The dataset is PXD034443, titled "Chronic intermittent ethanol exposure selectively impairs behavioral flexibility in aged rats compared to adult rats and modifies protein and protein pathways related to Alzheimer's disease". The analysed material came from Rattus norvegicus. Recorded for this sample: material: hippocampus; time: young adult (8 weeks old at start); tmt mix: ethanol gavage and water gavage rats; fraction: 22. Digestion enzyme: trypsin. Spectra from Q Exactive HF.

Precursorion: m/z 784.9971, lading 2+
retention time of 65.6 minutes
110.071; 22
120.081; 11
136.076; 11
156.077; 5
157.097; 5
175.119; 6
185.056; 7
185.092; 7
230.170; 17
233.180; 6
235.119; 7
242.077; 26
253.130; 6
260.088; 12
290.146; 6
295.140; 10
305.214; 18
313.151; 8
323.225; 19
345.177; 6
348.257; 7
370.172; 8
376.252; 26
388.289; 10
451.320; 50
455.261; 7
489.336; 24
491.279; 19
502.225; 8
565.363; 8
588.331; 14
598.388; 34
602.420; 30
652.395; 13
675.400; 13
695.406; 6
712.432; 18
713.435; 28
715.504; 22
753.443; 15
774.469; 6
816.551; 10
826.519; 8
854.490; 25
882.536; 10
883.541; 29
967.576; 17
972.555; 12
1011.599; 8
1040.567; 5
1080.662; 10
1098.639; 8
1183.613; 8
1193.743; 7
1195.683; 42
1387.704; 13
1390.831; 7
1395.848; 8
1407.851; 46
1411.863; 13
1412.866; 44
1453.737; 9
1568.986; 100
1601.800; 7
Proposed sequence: [TMTpro]-ALLLTTSNK[TMTpro] (99%)
Formula: C58[13C]14H127N13[15N]4O20
Intensity explained: 37%
Precursor neutral mass: 1567.980 Da
Assignments: 451.320 -> y1+, 565.363 -> y2+, 652.395 -> y3+, 753.443 -> y4+, 854.490 -> y5+, 967.576 -> y6+, 1080.662 -> y7+, 1193.743 -> y8+, 376.252 -> b1+, 489.336 -> b2+, 602.420 -> b3+, 715.504 -> b4+, 816.551 -> b5+, 348.257 -> a1+, 1568.986 -> p+, 305.214 -> cleaved tag